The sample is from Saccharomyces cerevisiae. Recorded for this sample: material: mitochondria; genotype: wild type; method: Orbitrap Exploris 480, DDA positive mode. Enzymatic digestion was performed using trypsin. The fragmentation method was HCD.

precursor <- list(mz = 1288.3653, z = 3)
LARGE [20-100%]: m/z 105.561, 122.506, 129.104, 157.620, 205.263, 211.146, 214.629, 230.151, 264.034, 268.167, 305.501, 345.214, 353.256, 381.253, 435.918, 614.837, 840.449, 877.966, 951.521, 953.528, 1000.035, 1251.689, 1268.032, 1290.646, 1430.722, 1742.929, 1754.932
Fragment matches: 345.214: y3 +PTK, 1430.722: y13, 211.146: b2 +LP, 268.167: b3 +G, 381.253: b4 +I, 840.449: b9, 953.528: b10 +I, 129.104: y1-H2O, 230.151: y2-H2O, 353.256: a4
Possible sequences:
1) LPGISETAAIFAGVDVTKEPIPIIPTVHYNM[+15.9949]GGIPTK | 60%
2) none of these | 40%